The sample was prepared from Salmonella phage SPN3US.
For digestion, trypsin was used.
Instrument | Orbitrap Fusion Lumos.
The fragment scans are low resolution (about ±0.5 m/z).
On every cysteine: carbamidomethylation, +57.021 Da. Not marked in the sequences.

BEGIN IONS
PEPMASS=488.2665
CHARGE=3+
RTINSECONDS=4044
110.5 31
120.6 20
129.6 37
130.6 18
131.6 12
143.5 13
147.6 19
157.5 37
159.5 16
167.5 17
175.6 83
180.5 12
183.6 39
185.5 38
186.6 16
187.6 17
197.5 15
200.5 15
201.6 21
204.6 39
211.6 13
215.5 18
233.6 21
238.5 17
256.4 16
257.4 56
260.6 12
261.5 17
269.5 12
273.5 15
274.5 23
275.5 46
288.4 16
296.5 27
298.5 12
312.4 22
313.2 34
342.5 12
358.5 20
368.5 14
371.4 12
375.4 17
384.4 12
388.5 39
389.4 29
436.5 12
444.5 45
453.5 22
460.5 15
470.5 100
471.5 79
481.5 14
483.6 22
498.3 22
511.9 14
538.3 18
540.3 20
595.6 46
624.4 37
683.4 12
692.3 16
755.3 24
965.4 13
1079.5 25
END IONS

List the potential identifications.
PSAQGGPLMHVIAGK [99%]

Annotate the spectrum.
110.5 (imm H); 157.5 (a2); 185.5 (b2); 204.6 (y2); 256.4 (b3); 257.4 (y3-H2O); 275.5 (y3); 298.5 (b7²⁺); 371.4 (y4-NH3); 384.4 (b4); 388.5 (y4); 470.5 (y5-NH3 or a6); 481.5 (b6-NH3); 483.6 (y9²⁺); 498.3 (b6); 511.9 (y10²⁺); 624.4 (y6)

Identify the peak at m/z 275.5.
The m/z 275.5 peak is y3, meaning the last 3 residues (AGK), charge 1+.

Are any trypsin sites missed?
The peptide contains none.

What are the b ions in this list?
b2, b3, b4, b6 and b7.